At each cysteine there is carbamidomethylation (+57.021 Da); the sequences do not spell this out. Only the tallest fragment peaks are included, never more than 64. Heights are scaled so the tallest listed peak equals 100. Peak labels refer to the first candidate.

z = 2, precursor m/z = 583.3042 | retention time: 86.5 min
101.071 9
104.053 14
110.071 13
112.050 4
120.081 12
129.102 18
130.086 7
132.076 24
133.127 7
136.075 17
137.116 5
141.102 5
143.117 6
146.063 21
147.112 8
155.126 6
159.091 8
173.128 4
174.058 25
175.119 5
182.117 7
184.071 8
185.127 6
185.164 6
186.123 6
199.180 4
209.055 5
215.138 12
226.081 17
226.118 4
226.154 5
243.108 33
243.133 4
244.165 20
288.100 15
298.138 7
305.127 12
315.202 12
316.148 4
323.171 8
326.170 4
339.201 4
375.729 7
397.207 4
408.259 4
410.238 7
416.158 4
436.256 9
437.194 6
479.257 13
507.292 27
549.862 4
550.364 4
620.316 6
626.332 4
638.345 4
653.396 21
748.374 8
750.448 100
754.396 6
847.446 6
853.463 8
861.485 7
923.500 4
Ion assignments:
147.112 → y1 +K
244.165 → y2 +P
315.202 → y3 +A
653.396 → y6 +PQI
750.448 → y7 +P
375.729 → y7(2+)
174.058 → b1 +[+42.0106]-M
288.100 → b2 +N
416.158 → b3 +Q
129.102 → y1-18
130.086 → y1-17
226.154 → y2-18
861.485 → y8-17
146.063 → a1
323.171 → internal QPP
339.201 → internal PQI
410.238 → internal PQIA
436.256 → internal PPQI
507.292 → internal PPQIA
101.071 → immonium Q
104.053 → immonium M
Putative IDs: {"[+42.0106]-MNQPPQIAPK": "high"}
Calculated mass: 1164.5961 Da; Explained intensity: 51%; Protein: Eukaryotic translation initiation factor 4 gamma 1 (EIF4G1, Q04637); Organism: Homo sapiens; Measured neutral mass: 1164.594 Da; Order not shown by the fragments: P5-I7

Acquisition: Taxonomy: Homo sapiens. The sample: material: cultured cells; method: SILAC triplex (light, medium, heavy), Q Exactive HCD DDA; mixed cell types: embryonic stem cells, embryonic stem cell-derived MSC, bone marrow-derived MSC; extract: cytosolic protein fraction; fraction: 10. Ion dissociation was performed by HCD.